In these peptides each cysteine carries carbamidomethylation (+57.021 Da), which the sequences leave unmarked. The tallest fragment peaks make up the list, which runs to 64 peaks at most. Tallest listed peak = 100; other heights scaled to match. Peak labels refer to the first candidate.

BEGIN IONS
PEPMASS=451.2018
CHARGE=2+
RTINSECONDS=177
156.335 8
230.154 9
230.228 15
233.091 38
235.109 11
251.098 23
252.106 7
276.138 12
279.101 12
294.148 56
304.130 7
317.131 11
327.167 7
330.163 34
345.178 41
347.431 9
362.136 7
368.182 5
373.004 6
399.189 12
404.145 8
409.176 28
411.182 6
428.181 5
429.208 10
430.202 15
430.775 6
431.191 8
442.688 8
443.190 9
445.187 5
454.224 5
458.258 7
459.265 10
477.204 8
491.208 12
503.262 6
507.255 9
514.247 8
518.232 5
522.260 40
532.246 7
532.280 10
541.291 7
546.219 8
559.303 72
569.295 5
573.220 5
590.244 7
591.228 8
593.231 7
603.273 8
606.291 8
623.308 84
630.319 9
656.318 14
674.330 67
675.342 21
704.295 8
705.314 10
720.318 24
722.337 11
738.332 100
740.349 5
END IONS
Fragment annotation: 294.148 -> y2 +M(+15.99)K, 409.176 -> y3 +D, 522.260 -> y4 +I, 623.308 -> y5 +T, 738.332 -> y6 +D, 279.101 -> b2 +YD, 276.138 -> y2-H2O, 345.178 -> y3-CH4SO, 458.258 -> y4-CH4SO, 720.318 -> y6-H2O, 362.136 -> b3-H2O, 590.244 -> b5-H2O, 442.688 -> p-NH3^2+, 477.204 -> internal TIDM(+15.99), 443.190 -> p-NH3^2+ M+1
Best hit: YDTIDM(+15.99)K - 0.99
Modified residues: oxidation on M6 | Theoretical neutral mass: 900.3899 Da | Matched intensity: 42% | Protein: Beta-xylanase (Cthe_0912, A3DDW7) | Order not fixed by the main ion series: M6-K7

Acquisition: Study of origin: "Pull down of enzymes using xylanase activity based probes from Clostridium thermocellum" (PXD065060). In terms of species, the sample is from Acetivibrio thermocellus DSM 2360. Activity-based probe pull-down of xylanases from Clostridium thermocellum secretome grown on cellobiose. Secretomes were reacted with biotinylated probes 1-6-Bio or DMSO control, enriched on streptavidin beads and analysed by quantitative proteomics. The sample: strain: DSM 2360; material: secretome; medium: MTC medium with cellobiose. Digest: trypsin. Measured on timsTOF HT.